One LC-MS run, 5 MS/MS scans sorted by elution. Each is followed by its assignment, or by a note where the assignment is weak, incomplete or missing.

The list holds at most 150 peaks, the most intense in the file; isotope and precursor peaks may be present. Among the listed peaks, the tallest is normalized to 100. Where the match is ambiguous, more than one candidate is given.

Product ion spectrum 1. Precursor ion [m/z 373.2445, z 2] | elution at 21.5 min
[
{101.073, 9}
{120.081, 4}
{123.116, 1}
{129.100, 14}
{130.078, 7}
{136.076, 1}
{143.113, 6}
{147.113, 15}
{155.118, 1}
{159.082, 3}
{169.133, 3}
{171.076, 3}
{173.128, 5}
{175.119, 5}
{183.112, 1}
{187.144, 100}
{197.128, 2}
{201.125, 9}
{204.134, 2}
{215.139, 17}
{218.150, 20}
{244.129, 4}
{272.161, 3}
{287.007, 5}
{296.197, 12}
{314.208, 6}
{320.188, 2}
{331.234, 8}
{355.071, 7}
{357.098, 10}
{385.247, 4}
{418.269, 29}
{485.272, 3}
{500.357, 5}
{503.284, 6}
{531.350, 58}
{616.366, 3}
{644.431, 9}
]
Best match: TLISLAK
Certainty: 0.95
PTMs: none; Chemical formula: C34H64N8O10; Error: -0.1 ppm
Peaks accounted for: 147.113 (y1+) | 187.144 (a2+) | 197.128 (b2-H2O+) | 201.125 (y2-NH3+) | 215.139 (b2+) | 218.150 (y2+) | 272.161 (internal-SLA) | 314.208 (y3-NH3+) | 331.234 (y3+) | 385.247 (internal-ISLA) | 418.269 (y4+) | 531.350 (y5+) | 644.431 (y6+)

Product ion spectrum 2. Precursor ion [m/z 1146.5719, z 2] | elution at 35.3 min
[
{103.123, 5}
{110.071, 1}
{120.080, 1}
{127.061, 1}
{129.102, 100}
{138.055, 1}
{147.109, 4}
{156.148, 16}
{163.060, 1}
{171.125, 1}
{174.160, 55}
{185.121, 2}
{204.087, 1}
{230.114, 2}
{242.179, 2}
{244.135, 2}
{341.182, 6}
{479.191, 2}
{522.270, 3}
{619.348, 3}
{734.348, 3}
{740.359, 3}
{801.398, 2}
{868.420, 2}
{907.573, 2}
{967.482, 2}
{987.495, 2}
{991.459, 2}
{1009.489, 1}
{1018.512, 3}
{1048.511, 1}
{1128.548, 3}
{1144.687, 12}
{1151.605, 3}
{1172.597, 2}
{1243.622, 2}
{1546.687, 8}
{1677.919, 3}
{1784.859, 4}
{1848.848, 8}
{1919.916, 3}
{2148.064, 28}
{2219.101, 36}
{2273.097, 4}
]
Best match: no reliable match

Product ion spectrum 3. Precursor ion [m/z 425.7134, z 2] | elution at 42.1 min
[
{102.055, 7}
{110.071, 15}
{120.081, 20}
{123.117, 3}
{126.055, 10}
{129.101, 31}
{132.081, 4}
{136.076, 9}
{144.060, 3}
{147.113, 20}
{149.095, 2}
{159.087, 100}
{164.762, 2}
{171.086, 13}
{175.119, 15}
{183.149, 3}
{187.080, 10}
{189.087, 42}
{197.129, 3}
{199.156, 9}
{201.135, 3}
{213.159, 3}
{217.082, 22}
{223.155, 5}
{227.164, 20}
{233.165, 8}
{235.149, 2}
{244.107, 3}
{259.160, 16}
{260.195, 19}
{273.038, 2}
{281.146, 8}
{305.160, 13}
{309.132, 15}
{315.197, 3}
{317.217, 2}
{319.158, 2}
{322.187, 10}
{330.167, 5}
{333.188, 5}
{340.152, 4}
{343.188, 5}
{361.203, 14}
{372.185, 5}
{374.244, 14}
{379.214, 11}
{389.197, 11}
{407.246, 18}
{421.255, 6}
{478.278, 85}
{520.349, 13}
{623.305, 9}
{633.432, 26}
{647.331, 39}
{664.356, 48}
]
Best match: no reliable match

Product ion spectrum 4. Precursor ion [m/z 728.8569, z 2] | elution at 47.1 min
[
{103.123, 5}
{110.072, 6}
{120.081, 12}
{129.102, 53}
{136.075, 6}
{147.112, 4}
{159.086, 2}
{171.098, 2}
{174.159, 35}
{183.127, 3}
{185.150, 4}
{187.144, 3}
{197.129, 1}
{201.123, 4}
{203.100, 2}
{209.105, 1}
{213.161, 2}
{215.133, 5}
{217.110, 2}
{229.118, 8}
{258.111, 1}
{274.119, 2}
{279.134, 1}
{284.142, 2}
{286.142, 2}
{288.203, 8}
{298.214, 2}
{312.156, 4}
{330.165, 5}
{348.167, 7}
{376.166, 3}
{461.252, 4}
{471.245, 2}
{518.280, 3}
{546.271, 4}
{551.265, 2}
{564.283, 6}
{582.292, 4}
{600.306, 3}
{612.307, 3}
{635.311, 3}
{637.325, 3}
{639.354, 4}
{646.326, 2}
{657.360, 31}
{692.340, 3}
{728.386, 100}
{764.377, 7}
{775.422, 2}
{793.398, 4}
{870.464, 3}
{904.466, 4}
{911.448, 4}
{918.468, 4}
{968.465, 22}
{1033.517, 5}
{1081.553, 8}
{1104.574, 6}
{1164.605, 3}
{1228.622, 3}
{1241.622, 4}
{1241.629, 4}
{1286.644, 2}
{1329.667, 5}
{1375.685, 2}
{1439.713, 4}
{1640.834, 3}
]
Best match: GGGGFLGFSNTLDSK
Certainty: 0.90
PTMs: none; Chemical formula: C64H97N17O22; Error: -0.1 ppm
Peaks accounted for: 120.081 (imm F) | 129.102 (y1-H2O+) | 147.112 (y1+) | 348.167 (a5+) | 376.166 (b5+) | 471.245 (b6-H2O+) | 546.271 (b7+) | 764.377 (y7+) | 911.448 (y8+) | 968.465 (y9+) | 1081.553 (y10+) | 1228.622 (y11+)

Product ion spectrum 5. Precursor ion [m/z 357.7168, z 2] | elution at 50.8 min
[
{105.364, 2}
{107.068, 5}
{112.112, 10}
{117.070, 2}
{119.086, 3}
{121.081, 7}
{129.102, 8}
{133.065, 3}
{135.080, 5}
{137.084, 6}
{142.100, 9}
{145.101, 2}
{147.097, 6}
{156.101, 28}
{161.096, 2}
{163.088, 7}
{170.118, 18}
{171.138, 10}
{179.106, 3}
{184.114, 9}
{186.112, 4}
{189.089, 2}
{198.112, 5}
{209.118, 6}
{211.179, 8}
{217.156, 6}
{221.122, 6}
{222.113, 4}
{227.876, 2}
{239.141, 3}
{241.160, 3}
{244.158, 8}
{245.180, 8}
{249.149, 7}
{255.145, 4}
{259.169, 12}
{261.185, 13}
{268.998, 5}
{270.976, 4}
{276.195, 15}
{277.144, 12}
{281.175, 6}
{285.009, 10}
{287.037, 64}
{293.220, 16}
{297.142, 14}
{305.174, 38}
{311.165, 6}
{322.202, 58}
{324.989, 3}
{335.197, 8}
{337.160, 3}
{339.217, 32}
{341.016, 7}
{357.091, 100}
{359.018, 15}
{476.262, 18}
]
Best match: no peptide assigned

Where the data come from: Enzyme: trypsin.